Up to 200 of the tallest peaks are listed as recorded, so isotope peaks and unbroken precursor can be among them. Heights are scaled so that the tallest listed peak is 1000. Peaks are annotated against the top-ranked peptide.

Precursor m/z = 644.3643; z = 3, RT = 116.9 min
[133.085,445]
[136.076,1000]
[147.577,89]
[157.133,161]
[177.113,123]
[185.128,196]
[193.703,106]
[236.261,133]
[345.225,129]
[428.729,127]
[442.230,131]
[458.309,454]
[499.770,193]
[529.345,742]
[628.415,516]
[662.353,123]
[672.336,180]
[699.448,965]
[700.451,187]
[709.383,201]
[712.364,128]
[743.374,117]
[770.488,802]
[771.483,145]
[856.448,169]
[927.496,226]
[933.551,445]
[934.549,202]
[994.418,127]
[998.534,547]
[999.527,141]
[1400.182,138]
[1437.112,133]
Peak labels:
y3 345.225
y4 458.309
y5 529.345
y6 628.415
y7 699.448
y8 770.488
y9 933.551
b2 185.128
b5 442.230
b8 709.383
b9 856.448
b10 927.496
b11 998.534
a2 157.133
immonium Y 136.076
y7 M+1 700.451
y9 M+1 934.549
Peptide: LAAADPLGFAAYAAVALAVR
Confidence: firm
Not ruled out: n/a
Modifications: none
Elemental formula: C90H143N23O24
Matched intensity: 74%
Cleavages seen: 12 of 19
Protein: Glycosyl transferase, family 2 (Pden_0844, A1B0B2)
Residues: 244-263
Taxon: Paracoccus denitrificans
Observed mass: 1930.071 Da

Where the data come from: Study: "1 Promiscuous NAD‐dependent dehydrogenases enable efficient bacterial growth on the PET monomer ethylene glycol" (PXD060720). Organism(s): Paracoccus denitrificans SD1. For digestion, trypsin was used. Acquired on Orbitrap Exploris 480 with HCD.